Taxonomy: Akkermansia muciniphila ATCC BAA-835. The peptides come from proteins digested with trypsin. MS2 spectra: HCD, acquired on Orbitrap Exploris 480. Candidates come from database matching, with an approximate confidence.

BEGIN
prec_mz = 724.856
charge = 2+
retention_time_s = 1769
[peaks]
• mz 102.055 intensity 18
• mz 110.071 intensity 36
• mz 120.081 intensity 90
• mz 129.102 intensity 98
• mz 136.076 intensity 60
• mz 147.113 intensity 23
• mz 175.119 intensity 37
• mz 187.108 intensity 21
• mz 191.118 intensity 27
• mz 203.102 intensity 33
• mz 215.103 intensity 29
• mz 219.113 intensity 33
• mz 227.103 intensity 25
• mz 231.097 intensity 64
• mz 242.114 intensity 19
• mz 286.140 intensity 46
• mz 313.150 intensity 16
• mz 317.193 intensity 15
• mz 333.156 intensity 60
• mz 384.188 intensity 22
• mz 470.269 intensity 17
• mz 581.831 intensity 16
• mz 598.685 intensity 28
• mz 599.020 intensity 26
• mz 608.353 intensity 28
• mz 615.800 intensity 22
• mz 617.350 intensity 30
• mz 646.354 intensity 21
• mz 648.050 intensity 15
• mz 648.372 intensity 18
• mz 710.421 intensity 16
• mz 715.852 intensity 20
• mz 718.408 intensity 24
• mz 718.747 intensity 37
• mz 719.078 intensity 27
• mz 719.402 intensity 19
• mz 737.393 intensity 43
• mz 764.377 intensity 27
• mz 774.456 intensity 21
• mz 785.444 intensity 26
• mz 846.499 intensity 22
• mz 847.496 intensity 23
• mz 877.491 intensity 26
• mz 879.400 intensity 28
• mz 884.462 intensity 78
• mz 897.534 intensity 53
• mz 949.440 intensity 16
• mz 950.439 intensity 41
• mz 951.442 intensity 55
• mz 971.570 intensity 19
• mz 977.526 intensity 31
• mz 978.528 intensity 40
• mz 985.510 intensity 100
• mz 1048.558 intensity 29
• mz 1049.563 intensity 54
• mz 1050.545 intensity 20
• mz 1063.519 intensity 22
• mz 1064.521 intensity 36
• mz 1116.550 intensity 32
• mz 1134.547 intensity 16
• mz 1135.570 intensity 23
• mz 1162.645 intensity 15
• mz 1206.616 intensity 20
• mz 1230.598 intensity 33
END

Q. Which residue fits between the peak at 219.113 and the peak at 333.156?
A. The residue mass of asparagine (N) is 114.043, which matches the gap of 114.043.

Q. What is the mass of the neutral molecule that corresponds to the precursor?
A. In daltons, 1447.697, from (m/z − 1.00728) × 2.

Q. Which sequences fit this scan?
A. FANMTFEAFRSK 99%

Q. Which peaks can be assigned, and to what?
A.
m/z 147.113: y1 +K
m/z 608.353: y5
m/z 737.393: y6 +E
m/z 884.462: y7 +F
m/z 985.510: y8 +T
m/z 1116.550: y9 +M
m/z 1230.598: y10 +N
m/z 615.800: y10(2+)
m/z 219.113: b2 +FA
m/z 333.156: b3 +N
m/z 129.102: y1-H2O
m/z 191.118: a2
m/z 715.852: p-H2O(2+)
m/z 102.055: imm E
m/z 120.081: imm F

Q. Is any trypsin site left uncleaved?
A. Yes; the enzyme missed 1, after R10.

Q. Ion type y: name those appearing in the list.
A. y1, y5, y6, y7, y8, y9 and y10.